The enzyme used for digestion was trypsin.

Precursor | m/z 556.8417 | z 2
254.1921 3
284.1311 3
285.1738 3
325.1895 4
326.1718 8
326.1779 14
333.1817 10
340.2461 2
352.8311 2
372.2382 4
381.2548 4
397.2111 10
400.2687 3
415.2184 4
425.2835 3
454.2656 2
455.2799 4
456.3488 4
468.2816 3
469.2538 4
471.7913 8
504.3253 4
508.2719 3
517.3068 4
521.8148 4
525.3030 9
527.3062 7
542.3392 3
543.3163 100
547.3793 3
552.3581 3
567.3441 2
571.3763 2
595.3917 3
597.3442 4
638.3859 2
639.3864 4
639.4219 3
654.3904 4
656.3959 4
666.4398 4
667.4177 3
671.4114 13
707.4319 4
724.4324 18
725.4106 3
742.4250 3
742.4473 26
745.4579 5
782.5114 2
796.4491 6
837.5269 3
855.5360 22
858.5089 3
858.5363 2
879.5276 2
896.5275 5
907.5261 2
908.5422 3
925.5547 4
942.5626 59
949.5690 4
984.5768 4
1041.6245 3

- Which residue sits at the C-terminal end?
  Lysine (K)

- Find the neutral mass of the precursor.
  It is 1111.669 Da, since (m/z − 1.00728) × 2 gives that value.

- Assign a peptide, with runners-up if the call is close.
  #1 AVSLAKPLDAK (secure, 99%)

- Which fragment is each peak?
  y3+	333.1817
y5+	543.3163
y6+	671.4114
y7+	742.4473
y8+	855.5360
y9+	942.5626
y9++	471.7913
y10+	1041.6245
b7+	667.4177
y5-H2O+	525.3030
y6-NH3+	654.3904
y7-H2O+	724.4324
y7-NH3+	725.4106
y8-H2O+	837.5269
b6-H2O+	552.3581
a7+	639.4219
int PLD	326.1718
int PLDA	397.2111
int KPLD	454.2656

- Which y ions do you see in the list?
  y3, y5, y6, y7, y8, y9 and y10.

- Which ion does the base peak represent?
  The m/z 543.3163 peak is y5+, meaning the last 5 residues (PLDAK), charge 1+.